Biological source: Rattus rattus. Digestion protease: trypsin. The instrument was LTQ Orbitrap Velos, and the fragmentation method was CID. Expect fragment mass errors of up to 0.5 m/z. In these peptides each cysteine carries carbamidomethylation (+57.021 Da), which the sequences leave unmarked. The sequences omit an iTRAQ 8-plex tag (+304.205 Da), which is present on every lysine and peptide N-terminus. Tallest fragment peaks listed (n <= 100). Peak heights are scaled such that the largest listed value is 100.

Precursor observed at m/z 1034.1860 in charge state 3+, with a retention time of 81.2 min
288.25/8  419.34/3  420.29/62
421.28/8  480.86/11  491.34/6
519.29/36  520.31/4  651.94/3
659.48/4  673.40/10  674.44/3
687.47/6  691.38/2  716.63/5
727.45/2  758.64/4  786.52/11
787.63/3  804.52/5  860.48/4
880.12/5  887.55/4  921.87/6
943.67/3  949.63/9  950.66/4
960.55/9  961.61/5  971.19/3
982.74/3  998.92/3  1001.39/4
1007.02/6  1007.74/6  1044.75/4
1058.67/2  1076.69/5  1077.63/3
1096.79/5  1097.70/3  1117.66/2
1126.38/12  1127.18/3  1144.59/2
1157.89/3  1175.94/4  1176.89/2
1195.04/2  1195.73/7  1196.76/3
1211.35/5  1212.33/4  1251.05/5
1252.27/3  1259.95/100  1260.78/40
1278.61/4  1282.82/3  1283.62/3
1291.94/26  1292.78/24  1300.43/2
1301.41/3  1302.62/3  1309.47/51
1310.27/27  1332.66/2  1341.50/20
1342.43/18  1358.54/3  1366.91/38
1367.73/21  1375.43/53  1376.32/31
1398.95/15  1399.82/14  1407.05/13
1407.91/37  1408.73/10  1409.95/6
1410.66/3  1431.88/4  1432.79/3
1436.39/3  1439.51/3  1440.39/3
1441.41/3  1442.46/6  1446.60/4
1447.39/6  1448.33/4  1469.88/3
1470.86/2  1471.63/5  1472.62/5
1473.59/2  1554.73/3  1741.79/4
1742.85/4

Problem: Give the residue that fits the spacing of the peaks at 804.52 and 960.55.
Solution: Observed difference: 156.03. Matching residue: arginine (R). Residue mass: 156.10.

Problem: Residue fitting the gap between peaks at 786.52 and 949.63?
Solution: A residue mass of 163.06, that of tyrosine (Y), matches the observed gap of 163.11.

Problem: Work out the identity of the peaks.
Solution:
288.25: y2
420.29: b1
421.28: b1 isotope
480.86: y7++
491.34: a2
519.29: b2
520.31: b2 isotope
659.48: a4
673.40: y5-H2O
674.44: y5-H2O isotope
687.47: b4
691.38: y5
716.63: y11++
786.52: b5
787.63: b5 isotope
804.52: y6
880.12: y14++
949.63: b6
950.66: b6 isotope
960.55: y7
961.61: y7 isotope
1076.69: y17++
1195.73: b8
1196.76: b8 isotope
1291.94: y21++
1302.62: y10
1341.50: y22++
1398.95: b21-NH3++
1407.05: b21++
1431.88: y11
1432.79: y11 isotope

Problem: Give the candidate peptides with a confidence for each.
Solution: DVPAVYFVM(ox)PTEENIDRLCQDLR
Confidence: 0.99

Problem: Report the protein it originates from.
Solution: Sec1 family domain-containing protein 1 (Scfd1, Q62991, Rattus norvegicus), residues 80 to 102.

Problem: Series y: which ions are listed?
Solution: y2, y5, y6, y7, y10, y11, y14, y17, y21 and y22.